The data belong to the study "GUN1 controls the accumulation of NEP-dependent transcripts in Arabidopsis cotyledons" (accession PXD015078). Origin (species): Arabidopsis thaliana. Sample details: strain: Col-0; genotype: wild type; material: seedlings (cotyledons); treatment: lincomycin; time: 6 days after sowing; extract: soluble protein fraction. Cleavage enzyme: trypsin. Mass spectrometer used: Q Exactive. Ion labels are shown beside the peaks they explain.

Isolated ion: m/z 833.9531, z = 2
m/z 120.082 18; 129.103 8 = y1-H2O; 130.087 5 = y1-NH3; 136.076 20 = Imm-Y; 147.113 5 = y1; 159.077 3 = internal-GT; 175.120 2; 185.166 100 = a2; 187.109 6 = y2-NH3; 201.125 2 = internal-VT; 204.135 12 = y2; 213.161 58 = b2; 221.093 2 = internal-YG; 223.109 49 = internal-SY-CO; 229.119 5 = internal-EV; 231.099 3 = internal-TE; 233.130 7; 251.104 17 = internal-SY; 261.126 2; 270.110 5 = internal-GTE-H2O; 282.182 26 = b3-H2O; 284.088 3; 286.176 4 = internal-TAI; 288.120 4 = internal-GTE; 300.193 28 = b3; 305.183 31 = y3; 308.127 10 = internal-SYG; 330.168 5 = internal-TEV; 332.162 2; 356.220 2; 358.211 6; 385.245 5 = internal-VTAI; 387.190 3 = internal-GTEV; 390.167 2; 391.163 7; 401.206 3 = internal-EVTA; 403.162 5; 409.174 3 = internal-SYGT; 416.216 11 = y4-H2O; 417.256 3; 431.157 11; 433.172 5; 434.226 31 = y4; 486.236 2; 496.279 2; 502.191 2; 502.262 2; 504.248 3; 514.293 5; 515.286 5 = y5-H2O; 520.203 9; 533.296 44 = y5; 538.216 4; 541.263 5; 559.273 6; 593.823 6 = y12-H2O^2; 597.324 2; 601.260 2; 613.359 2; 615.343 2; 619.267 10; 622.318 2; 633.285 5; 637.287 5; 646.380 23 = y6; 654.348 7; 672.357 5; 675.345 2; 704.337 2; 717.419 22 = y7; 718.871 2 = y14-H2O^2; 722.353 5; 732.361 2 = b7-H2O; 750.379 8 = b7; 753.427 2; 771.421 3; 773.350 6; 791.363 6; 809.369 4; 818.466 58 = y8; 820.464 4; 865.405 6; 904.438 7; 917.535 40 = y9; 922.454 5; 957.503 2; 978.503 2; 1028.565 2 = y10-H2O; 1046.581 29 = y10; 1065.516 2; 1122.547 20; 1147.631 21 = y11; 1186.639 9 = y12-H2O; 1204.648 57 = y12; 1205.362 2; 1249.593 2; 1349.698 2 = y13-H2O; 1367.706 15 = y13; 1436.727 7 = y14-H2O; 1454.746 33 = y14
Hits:
* LVSYGTEVTAIVETGK, firm
Calculated mass: 1665.8825 Da
Error: +5.5 ppm
Neutral mass: 1665.892 Da